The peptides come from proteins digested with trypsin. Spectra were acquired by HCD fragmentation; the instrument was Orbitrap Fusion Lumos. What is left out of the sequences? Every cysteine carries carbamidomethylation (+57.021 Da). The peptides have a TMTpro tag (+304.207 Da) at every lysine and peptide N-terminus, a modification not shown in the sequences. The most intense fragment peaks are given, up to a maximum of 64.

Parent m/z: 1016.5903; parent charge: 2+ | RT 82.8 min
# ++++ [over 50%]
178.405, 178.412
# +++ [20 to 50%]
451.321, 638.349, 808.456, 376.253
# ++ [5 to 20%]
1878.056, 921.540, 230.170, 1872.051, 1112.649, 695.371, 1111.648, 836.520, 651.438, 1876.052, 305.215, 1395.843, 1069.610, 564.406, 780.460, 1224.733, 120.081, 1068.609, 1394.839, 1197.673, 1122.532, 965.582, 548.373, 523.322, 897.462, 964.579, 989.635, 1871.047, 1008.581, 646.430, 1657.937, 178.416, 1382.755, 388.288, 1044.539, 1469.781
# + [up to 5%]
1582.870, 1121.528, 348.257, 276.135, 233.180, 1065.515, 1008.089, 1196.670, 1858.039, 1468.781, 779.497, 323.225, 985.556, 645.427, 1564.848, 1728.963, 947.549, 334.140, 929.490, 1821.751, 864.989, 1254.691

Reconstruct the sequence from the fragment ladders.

Taking the precursor at m/z 1016.5903 with its charge of 2+, we get a neutral mass of 2031.166 Da.

The y ions, taken from the C-terminus, build up from water plus a proton (19.018):
y1 451.321: +432.303 = K(+304.21)
y2 564.406: +113.085 = L/I
y3 651.438: +87.032 = S
y4 779.497: +128.059 = Q
y5 836.520: +57.023 = G
y6 964.579: +128.059 = Q
y7 1111.648: +147.069 = F
y8 1224.733: +113.085 = L/I
y10 1394.839: +170.106 = a mass that would fit A + V, or G + L/I
Mass difference, last y ion to MH+: 637.33 = a mass that would fit M(+15.99) + W, after taking off the terminal +304.21

The b ions, taken from the N-terminus, build up from a proton (1.007):
b1 376.253: +375.246 = A with the terminal +304.21
b2 523.322: +147.069 = F
b3 638.349: +115.027 = D
b4 695.371: +57.022 = G
b5 808.456: +113.085 = L/I
b6 921.540: +113.084 = L/I
b7 1068.609: +147.069 = F
b8 1196.670: +128.061 = Q
b 1468.781: +272.111 = an unresolved gap
Gap between the last b ion and the whole peptide (MH+, less water): 545.38 = a mass that would fit K(+304.21) + L/I

This spectrum was matched to AFDGIIFQGQSLK, which has a computed mass of 2031.165 Da. Caveat: nothing in these steps tells L from I.

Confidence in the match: 99%
Ion assignments:
451.321 → y1+ +K
564.406 → y2+ +L
651.438 → y3+ +S
779.497 → y4+ +Q
836.520 → y5+ +G
964.579 → y6+ +Q
1111.648 → y7+ +F
1224.733 → y8+ +I
1394.839 → y10+ +GI
376.253 → b1+ +A
523.322 → b2+ +F
638.349 → b3+ +D
695.371 → b4+ +G
808.456 → b5+ +I
921.540 → b6+ +I
1068.609 → b7+ +F
1196.670 → b8+ +Q
1468.781 → b11+ +GQS
947.549 → y6-NH3+
1564.848 → b12-NH3+
348.257 → a1+
780.460 → a5+
1008.089 → prec-NH3++
120.081 → F immonium
305.215 → cleaved tag
1069.610 → b7+ isotope
1112.649 → y7+ isotope
1395.843 → y10+ isotope
1469.781 → b11+ isotope